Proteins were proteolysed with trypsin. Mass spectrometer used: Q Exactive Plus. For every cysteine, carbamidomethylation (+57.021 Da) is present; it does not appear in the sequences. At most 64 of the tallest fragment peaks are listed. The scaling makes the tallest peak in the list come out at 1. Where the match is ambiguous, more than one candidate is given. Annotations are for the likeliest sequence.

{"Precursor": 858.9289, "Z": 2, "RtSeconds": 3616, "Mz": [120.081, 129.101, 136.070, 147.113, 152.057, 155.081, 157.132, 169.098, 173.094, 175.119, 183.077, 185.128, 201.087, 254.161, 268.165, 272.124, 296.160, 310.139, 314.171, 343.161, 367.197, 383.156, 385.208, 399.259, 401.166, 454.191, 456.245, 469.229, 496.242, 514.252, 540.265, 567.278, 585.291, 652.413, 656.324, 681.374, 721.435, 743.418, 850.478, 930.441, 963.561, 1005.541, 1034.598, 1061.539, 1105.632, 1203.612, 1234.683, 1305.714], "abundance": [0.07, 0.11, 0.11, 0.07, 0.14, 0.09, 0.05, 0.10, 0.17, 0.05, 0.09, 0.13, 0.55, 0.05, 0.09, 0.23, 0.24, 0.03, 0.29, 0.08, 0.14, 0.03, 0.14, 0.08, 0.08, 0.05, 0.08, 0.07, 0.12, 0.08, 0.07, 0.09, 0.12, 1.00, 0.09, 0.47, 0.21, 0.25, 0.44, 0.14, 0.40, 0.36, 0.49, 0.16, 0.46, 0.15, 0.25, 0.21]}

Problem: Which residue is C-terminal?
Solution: V, that is, valine.

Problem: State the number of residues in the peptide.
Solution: It has 16 residues.

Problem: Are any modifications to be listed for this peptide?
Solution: Yes, it bears phosphorylation on S10.

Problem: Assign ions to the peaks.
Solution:
399.259	y4
652.413	y6 +PR
1061.539	y9 +LES(+79.97)
1203.612	y11 +AA
201.087	b2 +EA
314.171	b3 +L
385.208	b4 +A
514.252	b5 +E
585.291	b6 +A
656.324	b7 +A
721.435	y7-H3PO4
850.478	y8-H3PO4
930.441	y8-H2O
963.561	y9-H3PO4
1034.598	y10-H3PO4
1105.632	y11-H3PO4
1234.683	y12-H3PO4
1305.714	y13-H3PO4
183.077	b2-H2O
296.160	b3-H2O
367.197	b4-H2O
496.242	b5-H2O
567.278	b6-H2O
173.094	a2
157.132	int(AL-CO)
169.098	int(PA)
185.128	int(AL)
254.161	int(PR)
272.124	int(AEA)
343.161	int(AEAA)

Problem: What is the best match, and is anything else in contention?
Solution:
  EALAEAALES(+79.97)PRPALV (0.99)